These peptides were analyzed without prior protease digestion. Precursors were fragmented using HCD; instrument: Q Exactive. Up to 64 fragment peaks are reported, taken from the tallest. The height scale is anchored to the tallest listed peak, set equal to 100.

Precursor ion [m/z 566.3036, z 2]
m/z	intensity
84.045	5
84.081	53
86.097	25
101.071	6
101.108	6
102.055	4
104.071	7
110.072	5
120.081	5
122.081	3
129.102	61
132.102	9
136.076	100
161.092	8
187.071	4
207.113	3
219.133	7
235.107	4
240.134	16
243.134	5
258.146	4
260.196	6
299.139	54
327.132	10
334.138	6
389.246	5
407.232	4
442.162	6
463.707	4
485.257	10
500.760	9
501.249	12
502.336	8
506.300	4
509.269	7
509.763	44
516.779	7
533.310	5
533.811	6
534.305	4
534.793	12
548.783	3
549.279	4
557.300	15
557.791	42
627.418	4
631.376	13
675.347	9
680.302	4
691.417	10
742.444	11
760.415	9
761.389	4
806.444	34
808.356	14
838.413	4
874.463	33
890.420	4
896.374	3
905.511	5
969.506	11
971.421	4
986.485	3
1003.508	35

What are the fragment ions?
y1: 132.102
y3: 389.246
y4: 502.336
y5: 631.376
y6: 760.415
y7: 874.463
y8: 1003.508
b2: 258.146
b8(2+): 500.760
y8-17: 986.485
b2-18: 240.134
a1: 101.108
p-18(2+): 557.300
p-17(2+): 557.791
immonium E-18: 84.045
immonium K-17: 84.081
immonium L/I: 86.097
immonium E: 102.055

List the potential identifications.
KENEELTRI
ID confidence: confident, 99%

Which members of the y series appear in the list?
y1, y3, y4, y5, y6, y7 and y8.

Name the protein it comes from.
Transforming acidic coiled-coil-containing protein 3 (TACC3, Q9Y6A5), residues 819 to 827.

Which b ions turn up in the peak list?
b2 and b8.